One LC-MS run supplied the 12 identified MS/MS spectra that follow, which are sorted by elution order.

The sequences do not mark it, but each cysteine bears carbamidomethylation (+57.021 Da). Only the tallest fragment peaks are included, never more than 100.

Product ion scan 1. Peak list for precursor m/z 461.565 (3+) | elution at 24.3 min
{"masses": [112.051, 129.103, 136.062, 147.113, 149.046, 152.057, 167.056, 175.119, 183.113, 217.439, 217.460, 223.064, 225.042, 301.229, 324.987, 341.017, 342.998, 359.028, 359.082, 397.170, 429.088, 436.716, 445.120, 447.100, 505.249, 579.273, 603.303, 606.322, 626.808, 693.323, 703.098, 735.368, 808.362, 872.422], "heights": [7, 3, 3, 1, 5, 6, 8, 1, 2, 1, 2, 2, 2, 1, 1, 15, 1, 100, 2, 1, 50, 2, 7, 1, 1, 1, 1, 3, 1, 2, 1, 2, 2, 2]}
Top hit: LLM[Oxidation]HHETSGSVR
Certainty: good, 90%
Taxon: Segatella baroniae
Annotation:
ion	m/z
y1	175.119
y8++	436.716
y9++	505.249
y6	606.322
y7	735.368
y8	872.422

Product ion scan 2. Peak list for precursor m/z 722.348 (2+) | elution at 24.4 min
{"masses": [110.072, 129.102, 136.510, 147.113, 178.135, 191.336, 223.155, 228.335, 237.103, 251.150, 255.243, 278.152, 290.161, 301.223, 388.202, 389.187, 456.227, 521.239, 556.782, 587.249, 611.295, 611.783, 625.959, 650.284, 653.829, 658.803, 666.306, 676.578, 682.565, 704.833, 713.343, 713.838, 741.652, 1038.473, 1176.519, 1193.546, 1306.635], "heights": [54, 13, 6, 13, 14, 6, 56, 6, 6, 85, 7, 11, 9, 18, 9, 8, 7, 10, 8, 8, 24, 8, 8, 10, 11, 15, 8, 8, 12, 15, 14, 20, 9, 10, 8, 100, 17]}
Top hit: HLGQEETKDQMK
Certainty: firm, 99%
Taxon: Segatella baroniae
Annotation:
ion	m/z
H immonium	110.072
y1-H2O	129.102
y1	147.113
a2	223.155
b2	251.150
y2	278.152
b3-H2O	290.161
y3-H2O	388.202
y3-NH3	389.187
y4	521.239
y11++	653.829
prec-H2O++	713.343
prec-NH3++	713.838
b9	1038.473
y10-NH3	1176.519
y10	1193.546
y11	1306.635

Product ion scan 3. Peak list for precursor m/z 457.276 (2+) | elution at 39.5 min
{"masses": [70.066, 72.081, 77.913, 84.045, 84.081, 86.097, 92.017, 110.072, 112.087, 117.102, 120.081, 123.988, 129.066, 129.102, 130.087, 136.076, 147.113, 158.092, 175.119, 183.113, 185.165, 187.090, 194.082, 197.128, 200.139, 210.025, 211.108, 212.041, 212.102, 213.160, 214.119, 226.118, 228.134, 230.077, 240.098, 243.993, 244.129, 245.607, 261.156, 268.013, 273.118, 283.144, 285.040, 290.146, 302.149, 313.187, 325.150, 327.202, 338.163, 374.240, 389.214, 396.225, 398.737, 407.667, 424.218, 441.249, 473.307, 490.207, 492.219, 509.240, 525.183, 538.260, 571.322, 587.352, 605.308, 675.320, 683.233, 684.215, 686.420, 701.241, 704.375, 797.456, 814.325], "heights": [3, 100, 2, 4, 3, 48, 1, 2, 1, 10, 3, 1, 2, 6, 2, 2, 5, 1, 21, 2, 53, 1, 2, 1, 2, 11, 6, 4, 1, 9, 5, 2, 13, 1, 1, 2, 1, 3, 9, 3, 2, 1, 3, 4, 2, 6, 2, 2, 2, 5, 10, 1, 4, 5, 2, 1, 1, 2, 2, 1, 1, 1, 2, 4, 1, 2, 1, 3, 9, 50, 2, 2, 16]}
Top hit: VQVNVINK
Certainty: firm, 99%
Taxon: Segatella baroniae
Annotation:
ion	m/z
V immonium	72.081
Q-NH3 immonium	84.045
K-NH3 immonium	84.081
L/I immonium	86.097
y1-H2O	129.102
y1-NH3	130.087
y1	147.113
internal VI-CO	185.165
a2	200.139
b2-NH3	211.108
internal VI	213.160
internal VN	214.119
b2	228.134
y2-NH3	244.129
y2	261.156
internal VNV	313.187
b3	327.202
y3	374.240
b4-NH3	424.218
b4	441.249
y4	473.307
y5	587.352
y6	686.420
y7-NH3	797.456

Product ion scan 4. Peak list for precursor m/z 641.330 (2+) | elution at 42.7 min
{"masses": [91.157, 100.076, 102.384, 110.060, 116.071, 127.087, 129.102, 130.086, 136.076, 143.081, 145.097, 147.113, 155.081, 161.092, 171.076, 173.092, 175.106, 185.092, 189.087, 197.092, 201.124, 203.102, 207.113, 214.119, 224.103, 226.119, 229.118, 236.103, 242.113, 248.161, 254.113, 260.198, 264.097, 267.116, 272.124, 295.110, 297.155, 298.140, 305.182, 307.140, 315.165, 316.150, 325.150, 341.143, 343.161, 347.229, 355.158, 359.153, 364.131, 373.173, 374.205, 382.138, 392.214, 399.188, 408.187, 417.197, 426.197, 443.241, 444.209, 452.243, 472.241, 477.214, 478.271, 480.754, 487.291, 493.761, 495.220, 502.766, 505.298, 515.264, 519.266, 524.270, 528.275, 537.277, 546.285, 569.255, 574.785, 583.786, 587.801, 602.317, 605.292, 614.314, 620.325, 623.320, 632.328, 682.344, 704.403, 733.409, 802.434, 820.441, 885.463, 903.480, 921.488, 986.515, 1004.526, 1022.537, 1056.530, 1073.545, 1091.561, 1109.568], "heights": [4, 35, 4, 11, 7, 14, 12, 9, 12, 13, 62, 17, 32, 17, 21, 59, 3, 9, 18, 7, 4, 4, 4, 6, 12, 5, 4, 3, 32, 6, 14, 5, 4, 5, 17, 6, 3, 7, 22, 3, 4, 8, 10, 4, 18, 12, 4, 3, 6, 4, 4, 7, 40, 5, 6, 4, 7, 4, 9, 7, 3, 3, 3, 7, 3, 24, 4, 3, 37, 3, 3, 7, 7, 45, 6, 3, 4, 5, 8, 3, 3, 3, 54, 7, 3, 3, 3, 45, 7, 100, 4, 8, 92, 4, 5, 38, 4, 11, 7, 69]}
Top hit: ATSTTSLDLSGTK
Certainty: firm, 99%
Taxon: Segatella baroniae
Annotation:
ion	m/z
y1-H2O	129.102
y1-NH3	130.086
a2	145.097
y1	147.113
b2-H2O	155.081
internal TS-CO	161.092
internal TS-H2O	171.076
b2	173.092
internal TT-CO	175.106
internal TT-H2O	185.092
internal TS	189.087
internal SL	201.124
internal TT	203.102
internal LD	229.118
b3-H2O	242.113
y2	248.161
internal SLD-H2O	298.140
y3	305.182
internal SLD	316.150
b4-H2O	343.161
internal DLSG	373.173
y4-H2O	374.205
y4	392.214
internal TSLD	417.197
b5-H2O	444.209
y9-H2O++	452.243
y5-H2O	487.291
y10-H2O++	502.766
y5	505.298
y11-H2O++	546.285
y6-H2O	602.317
y6	620.325
prec-H2O++	632.328
y7	733.409
y8-H2O	802.434
y8	820.441
y9-H2O	903.480
y9	921.488
y10-H2O	1004.526
y10	1022.537
y11-H2O	1091.561
y11	1109.568

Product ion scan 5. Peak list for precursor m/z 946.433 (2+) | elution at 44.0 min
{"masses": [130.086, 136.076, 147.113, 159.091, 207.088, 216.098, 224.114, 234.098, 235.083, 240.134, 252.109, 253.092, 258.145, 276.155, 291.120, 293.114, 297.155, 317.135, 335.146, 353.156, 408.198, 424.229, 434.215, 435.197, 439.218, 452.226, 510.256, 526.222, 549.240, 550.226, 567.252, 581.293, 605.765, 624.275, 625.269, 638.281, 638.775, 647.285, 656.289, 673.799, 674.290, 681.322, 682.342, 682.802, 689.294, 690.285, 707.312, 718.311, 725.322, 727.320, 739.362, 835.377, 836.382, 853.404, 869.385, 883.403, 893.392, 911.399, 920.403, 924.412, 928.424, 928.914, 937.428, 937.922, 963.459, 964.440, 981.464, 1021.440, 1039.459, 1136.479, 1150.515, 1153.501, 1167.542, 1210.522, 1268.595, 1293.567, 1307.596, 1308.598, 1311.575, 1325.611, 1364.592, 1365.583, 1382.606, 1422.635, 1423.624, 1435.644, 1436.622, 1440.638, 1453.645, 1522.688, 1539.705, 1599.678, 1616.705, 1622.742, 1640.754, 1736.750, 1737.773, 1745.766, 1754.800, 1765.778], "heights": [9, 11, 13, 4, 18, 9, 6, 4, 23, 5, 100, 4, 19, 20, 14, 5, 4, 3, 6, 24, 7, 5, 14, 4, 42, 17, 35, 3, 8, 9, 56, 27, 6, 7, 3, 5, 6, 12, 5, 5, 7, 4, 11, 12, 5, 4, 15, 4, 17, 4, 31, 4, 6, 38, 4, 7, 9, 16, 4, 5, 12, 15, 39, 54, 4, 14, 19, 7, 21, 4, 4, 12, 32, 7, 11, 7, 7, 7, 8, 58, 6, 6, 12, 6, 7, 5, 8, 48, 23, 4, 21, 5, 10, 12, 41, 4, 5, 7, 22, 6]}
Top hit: HNTVDGTWQNGTAAYEK
Certainty: firm, 99%
Taxon: Segatella baroniae
Annotation:
ion	m/z
y1-NH3	130.086
Y immonium	136.076
y1	147.113
W immonium	159.091
internal NT	216.098
a2	224.114
b2-H2O	234.098
b2-NH3	235.083
b2	252.109
y2-H2O	258.145
y2	276.155
internal YE	293.114
b3-H2O	335.146
b3	353.156
a4	424.229
b4-H2O	434.215
b4-NH3	435.197
y3	439.218
b4	452.226
y4	510.256
b5-H2O	549.240
b5-NH3	550.226
b5	567.252
y5	581.293
b11++	605.765
b6	624.275
b12-H2O++	647.285
b12++	656.289
y6	682.342
b13-H2O++	682.802
b7-H2O	707.312
b7	725.322
b14++	727.320
y7	739.362
y8-NH3	836.382
y8	853.404
y16-NH3++	869.385
a8	883.403
b8-H2O	893.392
b8	911.399
prec-H2O++	937.428
prec-NH3++	937.922
y9-H2O	963.459
y9-NH3	964.440
y9	981.464
b9-H2O	1021.440
b9	1039.459
b10-NH3	1136.479
y10-NH3	1150.515
b10	1153.501
y10	1167.542
b11	1210.522
y11	1268.595
b12-H2O	1293.567
y12-H2O	1307.596
y12-H2O iso1	1308.598
b12	1311.575
y12	1325.611
b13-H2O	1364.592
b13-NH3	1365.583
b13	1382.606
y13-H2O	1422.635
y13-NH3	1423.624
b14-H2O	1435.644
b14-NH3	1436.622
y13	1440.638
b14	1453.645
y14-NH3	1522.688
y14	1539.705
b15-NH3	1599.678
b15	1616.705
y15-H2O	1622.742
y15	1640.754
y16-NH3	1737.773
y16	1754.800

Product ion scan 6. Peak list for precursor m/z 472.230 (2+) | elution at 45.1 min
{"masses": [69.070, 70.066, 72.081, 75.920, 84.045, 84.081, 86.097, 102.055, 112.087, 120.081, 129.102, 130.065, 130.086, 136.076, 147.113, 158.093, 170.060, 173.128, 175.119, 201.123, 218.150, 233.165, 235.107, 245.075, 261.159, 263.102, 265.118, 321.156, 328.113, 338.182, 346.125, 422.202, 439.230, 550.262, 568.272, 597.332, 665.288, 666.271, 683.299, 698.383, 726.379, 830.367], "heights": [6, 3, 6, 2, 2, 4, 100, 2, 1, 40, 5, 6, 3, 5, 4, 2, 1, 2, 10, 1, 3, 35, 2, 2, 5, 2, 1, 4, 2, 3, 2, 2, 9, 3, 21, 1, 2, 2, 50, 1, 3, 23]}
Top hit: IFDETYR
Certainty: firm, 99%
Taxon: Segatella baroniae
Annotation:
ion	m/z
E-H2O immonium	84.045
L/I immonium	86.097
E immonium	102.055
R-NH3 immonium	112.087
F immonium	120.081
Y immonium	136.076
y1-NH3	158.093
y1	175.119
a2	233.165
internal FD-CO	235.107
internal DE	245.075
b2	261.159
internal FD	263.102
internal TY	265.118
y2-NH3	321.156
internal DET-H2O	328.113
y2	338.182
internal DET	346.125
y3-NH3	422.202
y3	439.230
y4-H2O	550.262
y4	568.272
y5-H2O	665.288
y5-NH3	666.271
y5	683.299
y6	830.367

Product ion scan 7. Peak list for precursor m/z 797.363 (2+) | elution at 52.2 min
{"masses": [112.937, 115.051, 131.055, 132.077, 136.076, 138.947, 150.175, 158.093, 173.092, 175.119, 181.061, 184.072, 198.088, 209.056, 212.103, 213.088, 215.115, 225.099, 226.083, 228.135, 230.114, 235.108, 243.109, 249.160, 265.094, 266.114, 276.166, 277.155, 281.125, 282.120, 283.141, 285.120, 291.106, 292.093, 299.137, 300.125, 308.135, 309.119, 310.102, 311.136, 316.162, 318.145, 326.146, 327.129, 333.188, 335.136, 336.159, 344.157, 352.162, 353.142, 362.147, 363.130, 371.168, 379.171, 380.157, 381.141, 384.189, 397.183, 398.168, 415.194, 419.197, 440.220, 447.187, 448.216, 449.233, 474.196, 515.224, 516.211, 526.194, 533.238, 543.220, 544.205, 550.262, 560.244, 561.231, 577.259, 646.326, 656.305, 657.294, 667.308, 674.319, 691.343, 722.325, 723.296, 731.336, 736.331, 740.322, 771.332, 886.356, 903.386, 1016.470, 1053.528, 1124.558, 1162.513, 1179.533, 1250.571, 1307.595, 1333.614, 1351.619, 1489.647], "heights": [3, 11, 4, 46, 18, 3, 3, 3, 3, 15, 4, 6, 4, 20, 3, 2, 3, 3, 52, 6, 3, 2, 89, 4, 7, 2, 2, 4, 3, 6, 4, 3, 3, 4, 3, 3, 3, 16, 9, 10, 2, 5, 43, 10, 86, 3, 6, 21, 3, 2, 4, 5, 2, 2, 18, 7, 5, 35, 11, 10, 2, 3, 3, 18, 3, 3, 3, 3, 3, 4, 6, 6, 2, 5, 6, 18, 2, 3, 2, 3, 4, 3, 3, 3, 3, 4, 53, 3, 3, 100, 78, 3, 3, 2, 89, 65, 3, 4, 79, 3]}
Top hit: NQTAYLYYEDGTR
Certainty: firm, 99%
Taxon: Segatella baroniae
Annotation:
ion	m/z
Y immonium	136.076
y1-NH3	158.093
internal TA	173.092
y1	175.119
internal QT-H2O	212.103
a2	215.115
b2-H2O	225.099
b2-NH3	226.083
internal QT	230.114
internal AY	235.108
b2	243.109
internal YL-CO	249.160
y2	276.166
internal YL	277.155
a3	316.162
internal TAY-H2O	318.145
b3-H2O	326.146
b3-NH3	327.129
y3	333.188
internal TAY	336.159
b3	344.157
b4-H2O	397.183
b4-NH3	398.168
b4	415.194
internal YLY	440.220
y4	448.216
b5-H2O	560.244
b5-NH3	561.231
y5	577.259
y11-H2O++	667.308
b6-NH3	674.319
b6	691.343
y6-NH3	723.296
y12-H2O++	731.336
y6	740.322
y7-NH3	886.356
y7	903.386
y8	1016.470
y9-NH3	1162.513
y9	1179.533
y10	1250.571
y11-H2O	1333.614
y11	1351.619

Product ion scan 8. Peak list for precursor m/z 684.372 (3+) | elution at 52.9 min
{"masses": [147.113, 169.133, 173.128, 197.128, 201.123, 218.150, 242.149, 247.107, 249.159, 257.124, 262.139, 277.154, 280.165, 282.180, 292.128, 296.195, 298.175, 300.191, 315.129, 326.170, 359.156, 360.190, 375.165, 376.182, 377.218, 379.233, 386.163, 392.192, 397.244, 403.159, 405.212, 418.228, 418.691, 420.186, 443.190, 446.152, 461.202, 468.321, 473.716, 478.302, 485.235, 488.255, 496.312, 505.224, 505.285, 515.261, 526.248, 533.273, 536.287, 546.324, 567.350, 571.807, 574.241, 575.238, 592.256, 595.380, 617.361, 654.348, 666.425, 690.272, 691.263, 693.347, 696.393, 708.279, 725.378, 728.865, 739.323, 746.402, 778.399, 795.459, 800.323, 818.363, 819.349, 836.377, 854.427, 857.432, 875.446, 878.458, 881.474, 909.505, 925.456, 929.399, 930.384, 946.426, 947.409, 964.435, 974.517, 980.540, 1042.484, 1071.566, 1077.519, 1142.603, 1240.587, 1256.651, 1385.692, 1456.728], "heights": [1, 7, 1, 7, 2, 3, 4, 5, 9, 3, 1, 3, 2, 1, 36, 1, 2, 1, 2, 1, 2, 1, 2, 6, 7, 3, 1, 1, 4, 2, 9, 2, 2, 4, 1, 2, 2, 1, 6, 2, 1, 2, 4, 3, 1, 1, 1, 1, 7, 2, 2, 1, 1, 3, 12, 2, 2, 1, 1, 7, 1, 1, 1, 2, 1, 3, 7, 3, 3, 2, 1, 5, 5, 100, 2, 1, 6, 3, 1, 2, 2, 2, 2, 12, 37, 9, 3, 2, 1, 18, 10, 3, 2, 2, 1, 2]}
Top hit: VPVTVVAENAPVEEAKAEAK
Certainty: firm, 99%
Taxon: Segatella baroniae
Annotation:
ion	m/z
y1	147.113
a2	169.133
b2	197.128
y2-NH3	201.123
y2	218.150
internal PVT-H2O	280.165
internal VTV-H2O	282.180
b3	296.195
internal PVT	298.175
internal VTV	300.191
internal AEN	315.129
internal PVE	326.170
b4-H2O	379.233
b4	397.244
y4	418.228
b5-H2O	478.302
b5	496.312
internal PVEEA	526.248
y10++	536.287
y5	546.324
internal PVTVVA	567.350
y11++	571.807
b6	595.380
y6	617.361
internal PVEEAK	654.348
y13++	693.347
y14++	728.865
y7	746.402
y15++	778.399
b8	795.459
y8-H2O	857.432
y8	875.446
y17++	878.458
b9	909.505
y9	974.517
b10	980.540
y10	1071.566
y11	1142.603
y12	1256.651
y13	1385.692
y14	1456.728
Likely co-fragmented peptide: GAYIQPFSENDK (2+, m/z 684.82): y2 262.139, b3 292.128, y3 376.182, b4 405.212, y4 505.224, b5 533.273, y5 592.256, y6 739.323, y7 836.377, y8 964.435, y9 1077.519, y10 1240.587

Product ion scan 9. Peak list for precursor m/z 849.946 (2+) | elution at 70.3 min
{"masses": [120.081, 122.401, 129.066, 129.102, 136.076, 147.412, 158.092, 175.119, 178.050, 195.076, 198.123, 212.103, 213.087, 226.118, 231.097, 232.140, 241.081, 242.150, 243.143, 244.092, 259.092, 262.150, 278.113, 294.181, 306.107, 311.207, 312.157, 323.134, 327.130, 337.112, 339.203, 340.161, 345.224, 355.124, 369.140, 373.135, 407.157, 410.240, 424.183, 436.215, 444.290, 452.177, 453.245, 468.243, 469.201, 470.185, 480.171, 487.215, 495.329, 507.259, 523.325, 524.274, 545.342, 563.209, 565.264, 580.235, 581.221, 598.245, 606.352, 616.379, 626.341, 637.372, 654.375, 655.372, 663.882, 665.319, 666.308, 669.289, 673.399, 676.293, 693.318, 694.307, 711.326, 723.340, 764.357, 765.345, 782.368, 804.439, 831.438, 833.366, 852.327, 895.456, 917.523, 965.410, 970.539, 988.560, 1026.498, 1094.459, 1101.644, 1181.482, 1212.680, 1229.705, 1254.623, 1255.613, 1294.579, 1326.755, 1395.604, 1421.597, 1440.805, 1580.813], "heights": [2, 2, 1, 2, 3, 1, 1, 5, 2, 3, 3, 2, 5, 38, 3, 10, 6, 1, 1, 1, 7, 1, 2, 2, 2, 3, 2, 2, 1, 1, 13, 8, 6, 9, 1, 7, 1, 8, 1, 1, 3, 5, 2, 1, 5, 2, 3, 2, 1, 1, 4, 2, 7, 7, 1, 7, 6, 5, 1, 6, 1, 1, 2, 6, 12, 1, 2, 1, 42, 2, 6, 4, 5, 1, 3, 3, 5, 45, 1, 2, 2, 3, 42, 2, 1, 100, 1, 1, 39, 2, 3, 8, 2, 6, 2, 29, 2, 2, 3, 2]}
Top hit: EENPQIALMGATVIGR
Certainty: firm, 99%
Taxon: Segatella baroniae
Annotation:
ion	m/z
internal GA	129.066
y1-NH3	158.092
y1	175.119
internal PQ-CO	198.123
internal NP	212.103
internal PQ	226.118
a2	231.097
y2	232.140
b2-H2O	241.081
internal QI	242.150
internal EN	244.092
b2	259.092
internal PQI	339.203
internal NPQ	340.161
y3	345.224
b3-H2O	355.124
b3	373.135
internal PQIA	410.240
y4	444.290
b4-H2O	452.177
internal NPQI	453.245
internal ENPQ	469.201
b4	470.185
internal PQIAL	523.325
y5	545.342
b5-H2O	580.235
b5-NH3	581.221
b5	598.245
y12-H2O++	606.352
y6	616.379
y13-NH3++	655.372
y13++	663.882
y7	673.399
b6-H2O	693.318
b6-NH3	694.307
b6	711.326
b7-H2O	764.357
b7-NH3	765.345
b7	782.368
y8	804.439
b8	895.456
y9	917.523
y10	988.560
b9	1026.498
y11	1101.644
y12-NH3	1212.680
y12	1229.705
y13	1326.755
y14	1440.805

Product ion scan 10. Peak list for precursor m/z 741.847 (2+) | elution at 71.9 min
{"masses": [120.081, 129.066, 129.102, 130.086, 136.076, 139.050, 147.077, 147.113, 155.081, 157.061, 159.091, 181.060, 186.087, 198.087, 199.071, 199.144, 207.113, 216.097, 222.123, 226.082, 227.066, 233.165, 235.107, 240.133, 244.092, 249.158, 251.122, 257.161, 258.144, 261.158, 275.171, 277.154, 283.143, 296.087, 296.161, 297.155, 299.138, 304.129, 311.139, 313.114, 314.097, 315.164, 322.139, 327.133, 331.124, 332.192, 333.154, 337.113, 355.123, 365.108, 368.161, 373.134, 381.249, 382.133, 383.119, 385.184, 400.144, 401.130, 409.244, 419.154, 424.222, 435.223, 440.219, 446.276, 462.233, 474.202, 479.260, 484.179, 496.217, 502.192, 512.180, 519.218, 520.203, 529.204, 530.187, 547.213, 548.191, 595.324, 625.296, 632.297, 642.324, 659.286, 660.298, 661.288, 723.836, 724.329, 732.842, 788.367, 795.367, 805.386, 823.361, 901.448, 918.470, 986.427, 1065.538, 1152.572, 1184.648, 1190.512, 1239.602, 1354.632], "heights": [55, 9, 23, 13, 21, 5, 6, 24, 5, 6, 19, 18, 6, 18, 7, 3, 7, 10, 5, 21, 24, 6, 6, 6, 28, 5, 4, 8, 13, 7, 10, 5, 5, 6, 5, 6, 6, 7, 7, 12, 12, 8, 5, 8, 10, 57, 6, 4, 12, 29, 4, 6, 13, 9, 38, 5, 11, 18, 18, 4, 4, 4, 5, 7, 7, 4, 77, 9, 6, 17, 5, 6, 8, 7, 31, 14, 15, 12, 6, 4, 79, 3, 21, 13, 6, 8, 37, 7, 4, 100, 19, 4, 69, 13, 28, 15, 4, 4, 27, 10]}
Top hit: QDSSFLYYFGQK
Certainty: firm, 99%
Taxon: Segatella baroniae
Annotation:
ion	m/z
F immonium	120.081
y1-H2O	129.102
y1-NH3	130.086
Y immonium	136.076
y1	147.113
internal GQ	186.087
internal SF-CO	207.113
a2	216.097
b2-H2O	226.082
b2-NH3	227.066
internal FL-CO	233.165
internal SF	235.107
b2	244.092
internal LY-CO	249.158
y2-H2O	257.161
y2-NH3	258.144
internal FL	261.158
y2	275.171
internal LY	277.154
internal YF-CO	283.143
internal YY-CO	299.138
internal SSF-H2O	304.129
internal YF	311.139
b3-H2O	313.114
b3-NH3	314.097
y3-NH3	315.164
internal SSF	322.139
internal YY	327.133
b3	331.124
y3	332.192
internal FGQ	333.154
internal YFG	368.161
b4-H2O	400.144
b4-NH3	401.130
internal FLY	424.222
internal SSFL	435.223
internal LYY	440.219
y4-NH3	462.233
internal YYF	474.202
y4	479.260
internal YFGQ	496.217
b5-H2O	547.213
y5-NH3	625.296
y5	642.324
b6-H2O	660.298
b6-NH3	661.288
prec-H2O++	732.842
y6-NH3	788.367
y6	805.386
b7-H2O	823.361
y7-NH3	901.448
y7	918.470
b8-H2O	986.427
y8	1065.538
y9	1152.572
b10-H2O	1190.512
y10	1239.602
y11	1354.632

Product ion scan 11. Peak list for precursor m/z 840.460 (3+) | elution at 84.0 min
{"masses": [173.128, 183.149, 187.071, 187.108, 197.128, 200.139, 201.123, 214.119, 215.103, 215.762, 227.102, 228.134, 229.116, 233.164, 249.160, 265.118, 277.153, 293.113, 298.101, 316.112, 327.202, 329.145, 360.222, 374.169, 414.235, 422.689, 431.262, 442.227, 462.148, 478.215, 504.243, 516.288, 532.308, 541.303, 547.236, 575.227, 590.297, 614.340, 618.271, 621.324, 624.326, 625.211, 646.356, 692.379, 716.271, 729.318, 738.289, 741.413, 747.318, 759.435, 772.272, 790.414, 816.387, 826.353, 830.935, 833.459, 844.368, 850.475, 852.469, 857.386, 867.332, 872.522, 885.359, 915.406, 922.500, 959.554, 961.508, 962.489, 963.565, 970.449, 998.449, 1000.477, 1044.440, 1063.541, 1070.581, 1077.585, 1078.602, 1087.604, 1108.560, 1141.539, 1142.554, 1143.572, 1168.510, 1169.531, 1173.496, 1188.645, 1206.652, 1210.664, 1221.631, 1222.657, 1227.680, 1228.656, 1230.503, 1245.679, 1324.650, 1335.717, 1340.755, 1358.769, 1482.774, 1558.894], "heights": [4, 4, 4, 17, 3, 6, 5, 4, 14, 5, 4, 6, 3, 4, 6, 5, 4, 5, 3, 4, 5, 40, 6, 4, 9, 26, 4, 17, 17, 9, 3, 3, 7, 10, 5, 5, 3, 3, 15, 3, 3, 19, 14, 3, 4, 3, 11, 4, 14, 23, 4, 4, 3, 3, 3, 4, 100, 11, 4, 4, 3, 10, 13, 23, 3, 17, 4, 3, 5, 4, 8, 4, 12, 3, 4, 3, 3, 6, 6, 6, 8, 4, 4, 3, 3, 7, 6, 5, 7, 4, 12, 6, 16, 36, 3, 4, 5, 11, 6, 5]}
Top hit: DVNIVVTGYSLIGTQSILNTANVK
Certainty: firm, 99%
Taxon: Segatella baroniae
Annotation:
ion	m/z
a2	187.108
b2	215.103
internal VNI	327.202
b3	329.145
y3	360.222
internal GTQS	374.169
y4-NH3	414.235
y4	431.262
b4	442.227
y5	532.308
b5	541.303
y12-H2O++	614.340
y6	646.356
b7	741.413
y7	759.435
y16-H2O++	852.469
y8	872.522
y9	959.554
b9	961.508
y10-NH3	1070.581
y10	1087.604
y11	1188.645
y12-H2O	1227.680
y12-NH3	1228.656
y12	1245.679
y13-H2O	1340.755
y13	1358.769
y15	1558.894

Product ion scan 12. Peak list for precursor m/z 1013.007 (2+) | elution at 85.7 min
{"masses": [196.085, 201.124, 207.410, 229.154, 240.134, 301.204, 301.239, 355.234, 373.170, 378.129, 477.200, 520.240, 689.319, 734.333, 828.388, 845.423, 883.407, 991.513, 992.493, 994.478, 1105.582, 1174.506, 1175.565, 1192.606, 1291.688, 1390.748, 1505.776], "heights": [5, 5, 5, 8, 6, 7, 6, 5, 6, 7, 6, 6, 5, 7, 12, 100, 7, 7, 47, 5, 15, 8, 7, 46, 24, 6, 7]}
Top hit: GTVDFDVVSLFPPTFNNR
Certainty: good, 90%
Taxon: Segatella baroniae
Annotation:
ion	m/z
internal TV	201.124
b3-H2O	240.134
b4	373.170
internal DFD	378.129
internal VDFD	477.200
b5	520.240
b7	734.333
y7-NH3	828.388
y7	845.423
y8	992.493
y9	1105.582
y10-NH3	1175.565
y10	1192.606
y11	1291.688
y12	1390.748
y13	1505.776

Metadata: Species of origin: Segatella baroniae B14. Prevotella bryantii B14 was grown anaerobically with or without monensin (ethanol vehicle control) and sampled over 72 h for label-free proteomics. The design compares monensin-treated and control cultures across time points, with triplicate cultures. Conditions of this sample: strain: B14; material: cells; medium: M2-B. The protease here was trypsin. The mass spectrometer used was Q Exactive HF, with HCD as the fragmentation method.